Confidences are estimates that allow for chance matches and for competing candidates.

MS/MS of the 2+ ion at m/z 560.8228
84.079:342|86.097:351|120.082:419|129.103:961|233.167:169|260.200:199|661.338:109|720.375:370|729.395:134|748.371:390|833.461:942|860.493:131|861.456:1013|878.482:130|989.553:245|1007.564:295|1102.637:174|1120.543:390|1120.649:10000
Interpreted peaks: 86.10 Imm-L/I, 120.08 Imm-F, 233.17 a2, 260.20 y2, 661.34 b5, 720.38 a6, 748.37 b6, 833.46 a7, 860.49 y7, 861.46 b7, 989.55 b8, 1120.65 parent
Best hit: FLDRESIKL
Posterior probability: 0.99
Modifications: none; Molecular formula: C51H85N13O15; Theoretical neutral mass: 1119.6288 Da; Precursor mass error: +2.0 ppm; Matched intensity: 86%; Cleavages seen: 5 of 8; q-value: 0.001; Precursor neutral mass: 1119.631 Da; Order not fixed by the main ion series: F1-L2, D3-E5

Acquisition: Derived from Homo sapiens. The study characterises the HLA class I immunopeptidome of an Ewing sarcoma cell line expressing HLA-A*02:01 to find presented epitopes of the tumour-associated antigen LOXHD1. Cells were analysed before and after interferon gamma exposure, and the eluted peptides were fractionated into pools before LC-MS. Conditions of this sample: run type: fraction series; strain: SK-N-MC expressing HLA-A*02:01; material: cells; health: Ewing sarcoma; treatment: untreated; extract: HLA class I peptides (bb7.2 immunoprecipitation); fraction: 2. The peptides under study were measured in the absence of a protease digestion step. The instrument in this experiment was Orbitrap Fusion.